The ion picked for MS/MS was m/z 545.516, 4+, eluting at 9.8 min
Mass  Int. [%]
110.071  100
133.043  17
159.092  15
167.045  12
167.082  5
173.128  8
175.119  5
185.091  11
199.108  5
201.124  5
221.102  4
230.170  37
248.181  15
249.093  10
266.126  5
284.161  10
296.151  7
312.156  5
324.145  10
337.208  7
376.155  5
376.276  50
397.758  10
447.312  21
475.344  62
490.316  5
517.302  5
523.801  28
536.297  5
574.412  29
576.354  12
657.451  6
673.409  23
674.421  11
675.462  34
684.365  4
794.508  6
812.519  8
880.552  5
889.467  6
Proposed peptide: M[Oxidation]EVC[Carbamidomethyl]ENHQHWHTVVK[TMT6plex]
Assignment confidence: 0.85
Not ruled out: something unlisted (confidence 0.15)
Formula: C91[13C]4H144N27[15N]O27S2
Backbone bonds with an ion: 6 of 14
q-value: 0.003
Source protein: Amyloid beta precursor like protein 2 (APLP2, Q06481)
Protein positions: 157-171
Neutral mass: 2178.035 Da
Residues whose order the peaks leave open: M1-V3, C4-W10
Labelled peaks:
y1: 376.276
y2: 475.344
y3: 574.412
y4: 675.462
y5: 812.519
b3: 376.155
y4-H2O: 657.451
y5-H2O: 794.508
y5-H2O^2+: 397.758
b3-CH4SO: 312.156
a2: 249.093
internal TV-CO: 173.128
internal TV: 201.124
internal HQ: 266.126
internal HW-CO: 296.151
internal HW: 324.145
imm(H): 110.071
imm(C(cam)): 133.043
imm(W): 159.092
whole tag: 230.170

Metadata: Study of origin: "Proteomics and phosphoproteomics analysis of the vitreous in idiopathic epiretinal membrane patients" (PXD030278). Source organism: Homo sapiens. Sample conditions: material: vitreous humor. Enzymatic digestion was performed using trypsin. MS instrument: Orbitrap Exploris 480 | fragmentation: HCD.